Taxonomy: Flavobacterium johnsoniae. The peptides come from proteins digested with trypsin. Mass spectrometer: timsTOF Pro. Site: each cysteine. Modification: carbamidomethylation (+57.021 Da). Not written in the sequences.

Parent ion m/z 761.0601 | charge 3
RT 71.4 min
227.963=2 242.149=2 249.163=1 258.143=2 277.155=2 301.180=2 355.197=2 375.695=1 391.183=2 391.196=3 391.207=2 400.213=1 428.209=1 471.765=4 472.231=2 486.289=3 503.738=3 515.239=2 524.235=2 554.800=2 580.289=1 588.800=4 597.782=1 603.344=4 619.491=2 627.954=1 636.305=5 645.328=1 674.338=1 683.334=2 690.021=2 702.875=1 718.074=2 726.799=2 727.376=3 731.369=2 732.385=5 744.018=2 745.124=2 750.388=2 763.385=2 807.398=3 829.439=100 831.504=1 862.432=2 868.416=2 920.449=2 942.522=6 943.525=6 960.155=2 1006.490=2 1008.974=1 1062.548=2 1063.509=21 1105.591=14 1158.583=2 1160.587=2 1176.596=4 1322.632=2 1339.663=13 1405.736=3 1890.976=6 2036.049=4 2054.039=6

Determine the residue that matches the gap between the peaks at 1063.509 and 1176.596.
The peaks are 113.087 apart, matching leucine or isoleucine (L/I) with residue mass 113.084.

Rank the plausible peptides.
1. NIYSGTIQEGIYLPEGGTIQK [99%]

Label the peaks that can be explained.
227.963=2 [none] 242.149=2 [internal IQ] 249.163=1 [none] 258.143=2 [y2-NH3] 277.155=2 [internal IY] 301.180=2 [none] 355.197=2 [none] 375.695=1 [none] 391.183=2 [none] 391.196=3 [b3] 391.207=2 [none] 400.213=1 [none] 428.209=1 [none] 471.765=4 [y9++] 472.231=2 [none] 486.289=3 [none] 503.738=3 [none] 515.239=2 [none] 524.235=2 [none] 554.800=2 [none] 580.289=1 [none] 588.800=4 [none] 597.782=1 [none] 603.344=4 [y6] 619.491=2 [none] 627.954=1 [none] 636.305=5 [b6] 645.328=1 [none] 674.338=1 [none] 683.334=2 [none] 690.021=2 [none] 702.875=1 [y13++] 718.074=2 [none] 726.799=2 [none] 727.376=3 [none] 731.369=2 [b7-H2O] 732.385=5 [y7] 744.018=2 [none] 745.124=2 [none] 750.388=2 [none] 763.385=2 [none] 807.398=3 [none] 829.439=100 [y8] 831.504=1 [none] 862.432=2 [none] 868.416=2 [none] 920.449=2 [none] 942.522=6 [y9] 943.525=6 [y9 isotope] 960.155=2 [none] 1006.490=2 [b9] 1008.974=1 [none] 1062.548=2 [none] 1063.509=21 [b10] 1105.591=14 [y10] 1158.583=2 [b11-H2O] 1160.587=2 [none] 1176.596=4 [b11] 1322.632=2 [b12-NH3] 1339.663=13 [b12] 1405.736=3 [none] 1890.976=6 [y18] 2036.049=4 [y19-H2O] 2054.039=6 [y19]

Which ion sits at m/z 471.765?
Ion: y9++. m/z: 471.765. Corresponds to the last 9 residues (LPEGGTIQK), charge 2+.